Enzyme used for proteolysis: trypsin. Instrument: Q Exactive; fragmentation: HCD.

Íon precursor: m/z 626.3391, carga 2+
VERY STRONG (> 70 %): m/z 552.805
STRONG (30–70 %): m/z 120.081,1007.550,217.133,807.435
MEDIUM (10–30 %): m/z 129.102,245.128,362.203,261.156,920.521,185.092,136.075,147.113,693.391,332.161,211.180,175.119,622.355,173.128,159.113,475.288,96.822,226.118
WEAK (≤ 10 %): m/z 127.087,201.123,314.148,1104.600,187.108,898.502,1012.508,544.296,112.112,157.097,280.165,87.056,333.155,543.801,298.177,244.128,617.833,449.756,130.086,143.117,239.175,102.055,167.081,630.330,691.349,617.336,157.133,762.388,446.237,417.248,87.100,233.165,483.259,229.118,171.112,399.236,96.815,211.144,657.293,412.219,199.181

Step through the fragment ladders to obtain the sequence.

For the precursor at m/z 626.3391 in charge state 2+, the neutral mass is 1250.664 Da.

y ladder, read from the C-terminal end, beginning with water plus a proton (19.018):
y1 147.113: +128.095 = K
y2 261.156: +114.043 = N
y3 362.203: +101.047 = T
y4 475.288: +113.085 = L/I
y5 622.355: +147.067 = F
y6 693.391: +71.036 = A
y7 807.435: +114.044 = N
y8 920.521: +113.086 = L/I
y9 1007.550: +87.029 = S
y10 1104.600: +97.050 = P
Last y ion to whole peptide (MH+): 147.07 = F

b ladder, read from the N-terminal end, beginning with a proton (1.007):
b2 245.128: +244.121 = a gap (could be F + P, or L/I + M, in either order)
b3 332.161: +87.033 = S
b ion 630.330: +298.169 = a stretch that the mass alone does not identify

matched_peptide = FPSINAFLTNK; calculated_mass = 1250.666 Da. These steps cannot tell L from I.

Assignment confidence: very high
Explained peaks:
ion	m/z
immonium N	87.056
immonium F	120.081
y1-H2O	129.102
y1-NH3	130.086
y1	147.113
int(PS-CO)	157.097
int(PS-H2O)	167.081
int(SI-CO)	173.128
int(PS)	185.092
int(SI)	201.123
a2	217.133
y2-NH3	244.128
b2	245.128
y2	261.156
int(PSI-H2O)	280.165
int(PSI)	298.177
b3-H2O	314.148
b3	332.161
int(NAF)	333.155
y3	362.203
int(PSIN)	412.219
int(INAF)	446.237
y4	475.288
int(PSINA)	483.259
y10-H2O^2	543.801
y10-NH3^2	544.296
y10^2	552.805
p-H2O^2	617.336
p-H2O^2 M+1	617.833
y5	622.355
b6	630.330
y6	693.391
y7	807.435
y8	920.521
y9	1007.550
y10	1104.600